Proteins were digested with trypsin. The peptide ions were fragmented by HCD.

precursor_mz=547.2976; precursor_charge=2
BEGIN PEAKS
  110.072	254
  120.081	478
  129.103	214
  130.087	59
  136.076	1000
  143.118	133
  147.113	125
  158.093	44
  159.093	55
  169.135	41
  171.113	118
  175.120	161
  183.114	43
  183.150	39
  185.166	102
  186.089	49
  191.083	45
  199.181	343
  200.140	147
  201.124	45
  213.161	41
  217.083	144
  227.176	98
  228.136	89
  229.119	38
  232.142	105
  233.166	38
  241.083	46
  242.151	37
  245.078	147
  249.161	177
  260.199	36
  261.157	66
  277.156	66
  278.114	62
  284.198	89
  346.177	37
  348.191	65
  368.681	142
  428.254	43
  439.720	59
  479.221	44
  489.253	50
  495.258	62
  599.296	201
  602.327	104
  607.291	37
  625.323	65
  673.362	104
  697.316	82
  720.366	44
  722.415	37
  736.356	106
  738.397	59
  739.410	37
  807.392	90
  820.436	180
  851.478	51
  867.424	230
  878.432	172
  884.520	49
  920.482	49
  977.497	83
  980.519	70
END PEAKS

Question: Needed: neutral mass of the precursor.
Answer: Mass (neutral) 1092.581 Da, computed as (m/z − 1.00728) × 2.

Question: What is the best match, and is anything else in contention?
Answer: LLGLSDFSNK (near certain)

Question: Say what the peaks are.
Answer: immonium F = 120.08, y1-H2O = 129.10, y1-NH3 = 130.09, y1 = 147.11, a2 = 199.18, b2 = 227.18, y2 = 261.16, b3 = 284.20, y3 = 348.19, y4 = 495.26, y6 = 697.32, y8 = 867.42, y9 = 980.52

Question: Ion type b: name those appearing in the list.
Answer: b2 and b3.

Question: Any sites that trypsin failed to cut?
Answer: None were missed.

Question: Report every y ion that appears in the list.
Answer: y1, y2, y3, y4, y6, y8 and y9.